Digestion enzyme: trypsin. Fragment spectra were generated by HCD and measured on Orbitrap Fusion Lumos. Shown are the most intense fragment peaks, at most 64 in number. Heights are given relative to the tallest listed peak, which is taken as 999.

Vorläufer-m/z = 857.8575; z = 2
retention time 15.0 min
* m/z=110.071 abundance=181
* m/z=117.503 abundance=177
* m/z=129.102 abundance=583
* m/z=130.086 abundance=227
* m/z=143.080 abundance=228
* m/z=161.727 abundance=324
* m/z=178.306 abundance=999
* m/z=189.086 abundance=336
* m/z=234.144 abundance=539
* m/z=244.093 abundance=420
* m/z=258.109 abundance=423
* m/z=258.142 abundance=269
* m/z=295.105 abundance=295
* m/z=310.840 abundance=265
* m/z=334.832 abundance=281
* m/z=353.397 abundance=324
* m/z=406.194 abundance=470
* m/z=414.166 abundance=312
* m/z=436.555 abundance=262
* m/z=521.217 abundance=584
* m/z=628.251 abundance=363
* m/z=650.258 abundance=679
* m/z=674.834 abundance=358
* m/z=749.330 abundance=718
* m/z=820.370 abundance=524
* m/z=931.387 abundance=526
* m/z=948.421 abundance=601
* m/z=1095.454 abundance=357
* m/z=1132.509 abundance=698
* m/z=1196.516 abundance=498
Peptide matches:
1. STSNETM[Oxidation]QAVEDGDSK, 0.99
Molecular formula: C65H107N19O33S; Calculated monoisotopic mass: 1713.6999 Da; Explained intensity: 64%; Backbone bonds with an ion: 10 of 15; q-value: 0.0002; Precursor neutral mass: 1713.700 Da
Annotated peaks: 129.102 = y1-H2O, 130.086 = y1-NH3, 189.086 = b2, 234.144 = y2, 244.093 = internal-NE, 258.109 = b3-H2O, 406.194 = y4, 521.217 = y5, 650.258 = y6, 749.330 = y7, 820.370 = y8, 931.387 = y9-NH3, 948.421 = y9, 1095.454 = y10, 1132.509 = y11-CH4SO, 1196.516 = y11